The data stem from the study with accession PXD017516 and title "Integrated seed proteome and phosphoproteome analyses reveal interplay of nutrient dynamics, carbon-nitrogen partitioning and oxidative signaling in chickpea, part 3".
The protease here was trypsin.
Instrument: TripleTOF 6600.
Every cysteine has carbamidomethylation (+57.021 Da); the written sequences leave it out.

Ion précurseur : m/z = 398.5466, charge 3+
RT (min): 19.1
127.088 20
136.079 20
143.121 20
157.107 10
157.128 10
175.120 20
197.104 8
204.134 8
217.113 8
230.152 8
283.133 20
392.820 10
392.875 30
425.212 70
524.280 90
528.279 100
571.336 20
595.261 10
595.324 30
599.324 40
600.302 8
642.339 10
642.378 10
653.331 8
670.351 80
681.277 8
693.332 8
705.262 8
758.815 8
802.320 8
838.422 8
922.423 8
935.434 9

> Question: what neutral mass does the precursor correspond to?
Neutral mass = 3 × (m/z − 1.00728) = 1192.618 Da.

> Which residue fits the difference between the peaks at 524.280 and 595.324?
With a residue mass of 71.037, alanine (A) matches the gap of 71.044.

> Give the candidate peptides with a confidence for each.
RLEEAAVSYR
ID confidence: 99%
Other possibilities: none found

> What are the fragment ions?
127.09 → b2-NH3++
157.11 → y1-H2O
175.12 → y1
392.88 → p-NH3+++
425.21 → y3
524.28 → y4
528.28 → b4
595.32 → y5
599.32 → b5
653.33 → b6-NH3
670.35 → b6

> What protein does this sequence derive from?
GRIP and coiled-coil domain-containing protein 2 isoform X1 (LOC101500218, A0A1S2Y0G5), residues 65 to 74.

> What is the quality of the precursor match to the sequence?
Error in ppm: -1.7 (calculated m/z 398.5473).

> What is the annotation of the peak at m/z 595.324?
Peak m/z 595.324 -> y5: the last 5 residues (AVSYR), charge 1+.